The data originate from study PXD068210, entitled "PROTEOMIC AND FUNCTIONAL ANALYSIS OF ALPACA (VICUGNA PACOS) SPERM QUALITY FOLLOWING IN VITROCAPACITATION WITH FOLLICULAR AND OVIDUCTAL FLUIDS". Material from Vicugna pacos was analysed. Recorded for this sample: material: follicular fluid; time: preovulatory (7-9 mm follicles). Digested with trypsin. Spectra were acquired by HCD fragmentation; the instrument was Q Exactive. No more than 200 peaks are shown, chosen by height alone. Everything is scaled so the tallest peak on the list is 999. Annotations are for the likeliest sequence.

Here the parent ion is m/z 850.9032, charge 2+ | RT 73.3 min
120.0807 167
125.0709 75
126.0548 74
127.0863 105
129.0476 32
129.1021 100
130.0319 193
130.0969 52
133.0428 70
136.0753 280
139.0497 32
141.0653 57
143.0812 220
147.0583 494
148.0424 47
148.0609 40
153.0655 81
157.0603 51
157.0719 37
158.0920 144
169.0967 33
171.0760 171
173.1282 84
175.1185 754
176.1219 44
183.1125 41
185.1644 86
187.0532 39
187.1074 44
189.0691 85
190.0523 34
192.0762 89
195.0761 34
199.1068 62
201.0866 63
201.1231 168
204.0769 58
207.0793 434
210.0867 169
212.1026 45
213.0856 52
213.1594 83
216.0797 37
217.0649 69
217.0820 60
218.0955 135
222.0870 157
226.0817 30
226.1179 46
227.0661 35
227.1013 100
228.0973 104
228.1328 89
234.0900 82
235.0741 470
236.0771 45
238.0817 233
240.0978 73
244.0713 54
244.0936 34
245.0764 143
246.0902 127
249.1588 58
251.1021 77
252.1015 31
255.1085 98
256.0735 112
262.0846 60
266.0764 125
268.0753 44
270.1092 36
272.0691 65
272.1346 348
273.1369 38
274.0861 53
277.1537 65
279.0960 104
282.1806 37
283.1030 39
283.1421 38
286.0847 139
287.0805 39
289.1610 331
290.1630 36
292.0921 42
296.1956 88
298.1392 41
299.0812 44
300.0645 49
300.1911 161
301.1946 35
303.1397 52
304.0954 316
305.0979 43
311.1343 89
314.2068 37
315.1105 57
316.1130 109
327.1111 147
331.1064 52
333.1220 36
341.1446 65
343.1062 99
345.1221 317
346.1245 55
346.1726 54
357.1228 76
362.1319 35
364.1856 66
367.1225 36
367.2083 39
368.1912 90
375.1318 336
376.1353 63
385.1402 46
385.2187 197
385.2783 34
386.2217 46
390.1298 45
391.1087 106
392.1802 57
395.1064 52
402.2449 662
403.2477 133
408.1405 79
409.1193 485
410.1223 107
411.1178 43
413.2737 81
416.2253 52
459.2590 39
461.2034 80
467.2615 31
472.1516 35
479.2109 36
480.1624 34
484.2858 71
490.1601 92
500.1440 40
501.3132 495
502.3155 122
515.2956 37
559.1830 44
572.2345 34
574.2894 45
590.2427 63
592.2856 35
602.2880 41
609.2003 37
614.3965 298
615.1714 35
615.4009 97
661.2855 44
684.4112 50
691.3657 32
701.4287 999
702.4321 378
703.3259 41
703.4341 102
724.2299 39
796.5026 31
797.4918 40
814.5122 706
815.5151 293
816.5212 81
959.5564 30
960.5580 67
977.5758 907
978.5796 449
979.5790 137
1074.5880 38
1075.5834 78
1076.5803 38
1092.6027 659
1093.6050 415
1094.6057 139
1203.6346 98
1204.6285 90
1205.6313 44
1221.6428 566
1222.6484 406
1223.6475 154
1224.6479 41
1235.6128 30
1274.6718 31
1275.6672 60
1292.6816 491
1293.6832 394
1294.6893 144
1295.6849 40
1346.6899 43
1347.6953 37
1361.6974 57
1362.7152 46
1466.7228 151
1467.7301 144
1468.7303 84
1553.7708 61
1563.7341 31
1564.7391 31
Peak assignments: 175.1185: y(1), 289.1610: y(2), 402.2449: y(3), 501.3132: y(4), 614.3965: y(5), 701.4287: y(6), 814.5122: y(7), 977.5758: y(8), 1092.6027: y(9), 1221.6428: y(10), 1292.6816: y(11), 1466.7228: y(12), 1553.7708: y(13), 235.0741: b(2), 409.1193: b(3), 609.2003: b(5), 724.2299: b(6), 158.0920: y(1)-NH3, 272.1346: y(2)-NH3, 385.2187: y(3)-NH3, 484.2858: y(4)-NH3, 796.5026: y(7)-H2O, 797.4918: y(7)-NH3, 959.5564: y(8)-H2O, 1074.5880: y(9)-H2O, 1075.5834: y(9)-NH3, 1203.6346: y(10)-H2O, 1274.6718: y(11)-H2O, 171.0760: b(2)-CH4SO, 217.0649: b(2)-H2O, 345.1221: b(3)-CH4SO, 391.1087: b(3)-H2O, 207.0793: a(2), 173.1282: internal LS-CO, 183.1125: internal LS-H2O, 185.1644: internal LV-CO, 201.0866: internal AE, 201.1231: internal LS, 213.1594: internal LV, 217.0820: internal ED-CO, 218.0955: internal C[Propionamide]A-CO, 227.0661: internal ED-H2O, 228.1328: internal LN, 234.0900: internal SC[Propionamide]-CO, 245.0764: internal ED, 246.0902: internal C[Propionamide]A, 249.1588: internal YL-CO, 251.1021: internal DY-CO, 262.0846: internal SC[Propionamide], 277.1537: internal YL, 279.0960: internal DY, 282.1806: internal SLV-H2O, 296.1956: internal LSL-H2O, 300.1911: internal SLV, 314.2068: internal LSL, 315.1105: internal SC[Propionamide]A-H2O, 316.1130: internal AED, 333.1220: internal SC[Propionamide]A, 346.1726: internal YLS-H2O, 357.1228: internal C[Propionamide]AE-H2O, 364.1856: internal YLS, 375.1318: internal C[Propionamide]AE, 390.1298: internal EDY-H2O, 392.1802: internal DYL, 408.1405: internal EDY, 413.2737: internal LSLV, 479.2109: internal DYLS, 490.1601: internal C[Propionamide]AED, 136.0753: Y immonium, 176.1219: y(1) 13C, 236.0771: b(2) 13C, 273.1369: y(2)-NH3 13C, 290.1630: y(2) 13C, 301.1946: internal SLV 13C, 346.1245: b(3)-CH4SO 13C, 376.1353: internal C[Propionamide]AE 13C, 386.2217: y(3)-NH3 13C, 403.2477: y(3) 13C, 410.1223: b(3) 13C, 502.3155: y(4) 13C, 615.4009: y(5) 13C, 702.4321: y(6) 13C, 703.4341: y(6) 13C2, 815.5151: y(7) 13C, 816.5212: y(7) 13C2, 978.5796: y(8) 13C, 979.5790: y(8) 13C2, 1076.5803: y(9)-NH3 13C, 1093.6050: y(9) 13C, 1094.6057: y(9) 13C2, 1204.6285: y(10)-H2O 13C, 1205.6313: y(10)-H2O 13C2, 1222.6484: y(10) 13C, 1223.6475: y(10) 13C2, 1224.6479: y(10) 13C3, 1293.6832: y(11) 13C, 1294.6893: y(11) 13C2, 1295.6849: y(11) 13C3, 1467.7301: y(12) 13C, 1468.7303: y(12) 13C2
Candidate sequences:
- M[Oxidation]SC[Propionamide]AEDYLSLVLNR: 0.90
Modifications: oxidation on M1 and propionamide on C3
Calculated mass: 1699.7909 Da
Precursor mass error: +0.5 ppm
Cleavages seen: 13 of 13
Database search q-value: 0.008
Source protein: Albumin (ALB, A0A6I9IHM8)
Location: 469-482
Protein's organism: Vicugna pacos
Observed mass: 1699.792 Da
Residues whose order the peaks leave open: none